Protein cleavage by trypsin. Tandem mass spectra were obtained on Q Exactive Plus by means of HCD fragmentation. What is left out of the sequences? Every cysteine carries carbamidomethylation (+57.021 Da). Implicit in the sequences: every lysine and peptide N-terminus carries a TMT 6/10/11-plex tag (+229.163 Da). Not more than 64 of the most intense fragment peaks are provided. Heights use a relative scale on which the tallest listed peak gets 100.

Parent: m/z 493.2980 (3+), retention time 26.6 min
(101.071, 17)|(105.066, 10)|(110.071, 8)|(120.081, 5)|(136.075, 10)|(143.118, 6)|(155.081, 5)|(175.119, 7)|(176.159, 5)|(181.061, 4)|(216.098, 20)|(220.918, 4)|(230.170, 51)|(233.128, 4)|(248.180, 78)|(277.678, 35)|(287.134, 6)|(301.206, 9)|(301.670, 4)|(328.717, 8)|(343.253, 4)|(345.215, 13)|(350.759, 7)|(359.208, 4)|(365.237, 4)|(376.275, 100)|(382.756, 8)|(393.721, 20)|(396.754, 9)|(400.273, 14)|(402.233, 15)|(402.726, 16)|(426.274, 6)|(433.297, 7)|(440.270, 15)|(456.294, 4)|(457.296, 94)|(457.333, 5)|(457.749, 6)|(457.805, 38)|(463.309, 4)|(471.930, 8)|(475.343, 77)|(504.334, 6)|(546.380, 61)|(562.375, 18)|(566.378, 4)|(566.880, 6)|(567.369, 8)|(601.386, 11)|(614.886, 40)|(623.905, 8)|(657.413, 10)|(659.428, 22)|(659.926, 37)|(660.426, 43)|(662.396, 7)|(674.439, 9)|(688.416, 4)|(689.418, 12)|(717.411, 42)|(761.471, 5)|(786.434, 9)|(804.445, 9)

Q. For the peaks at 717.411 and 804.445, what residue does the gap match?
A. The gap comes to 87.034. The residue that fits is serine (S), residue mass 87.032.

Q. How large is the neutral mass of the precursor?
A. Evaluating 3 × (m/z − 1.00728) gives 1476.872 Da.

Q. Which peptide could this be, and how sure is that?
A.
#1 AVGPYSQAVK: 0.99

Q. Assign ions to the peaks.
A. 376.275 (y1), 457.296 (b3), 475.343 (y2), 546.380 (y3), 230.170 (tag ion), 717.411 (b5), 101.071 (immonium Q), 400.273 (b2), 689.418 (a5), 657.413 (y4-NH3), 136.075 (immonium Y), 804.445 (b6), 786.434 (b6-H2O), 674.439 (y4), 301.206 (b1), 287.134 (internal-SQA), 457.333 (y2-H2O), 761.471 (y5)

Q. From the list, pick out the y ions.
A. y1, y2, y3, y4 and y5.